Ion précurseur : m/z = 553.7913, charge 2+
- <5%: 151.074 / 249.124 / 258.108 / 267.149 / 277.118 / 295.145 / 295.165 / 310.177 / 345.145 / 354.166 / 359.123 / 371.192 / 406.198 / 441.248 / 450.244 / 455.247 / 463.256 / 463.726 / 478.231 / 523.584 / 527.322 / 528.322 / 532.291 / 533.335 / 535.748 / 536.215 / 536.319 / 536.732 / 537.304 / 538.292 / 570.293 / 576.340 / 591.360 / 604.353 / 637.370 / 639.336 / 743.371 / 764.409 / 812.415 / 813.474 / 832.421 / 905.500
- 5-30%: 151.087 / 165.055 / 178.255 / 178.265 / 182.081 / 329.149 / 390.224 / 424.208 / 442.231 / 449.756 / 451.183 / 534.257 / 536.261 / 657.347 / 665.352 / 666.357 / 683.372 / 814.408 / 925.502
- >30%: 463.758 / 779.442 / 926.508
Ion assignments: 182.081 -> y1 +Y; 295.165 -> y2 +I; 424.208 -> y3 +E; 665.352 -> y5 +IQ; 329.149 -> b3 +AEQ; 442.231 -> b4 +I; 683.372 -> b6 +IQ; 812.415 -> b7 +E; 925.502 -> b8 +I; 406.198 -> y3-H2O; 534.257 -> y4-H2O; 537.304 -> b5-H2O; 538.292 -> b5-NH3; 371.192 -> int(EQI)
Peptide: AEQIIQEIY (near certain, 99%)
Mods: none | Molecular formula: C50H79N11O17 | Bonds covered: 5 of 8 | Source protein: Transketolase (TKT, P29401) | Location: 267-275 | Taxon: Homo sapiens | Order not fixed by the main ion series: A1-Q3, I5-Q6
Another precursor seems to contribute: HLSSLQLFY/2 at m/z 554.30, with 570.293 -> y4; 666.357 -> b6; 779.442 -> b7; 926.508 -> b8

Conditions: organism=Homo sapiens. Recorded for this sample: material: brain tumor tissue; clinical group: medulloblastoma; extract: HLA class I immunoprecipitation (W6/32). Measurement was carried out with no protease digestion. Measured on Orbitrap Fusion Lumos (CID).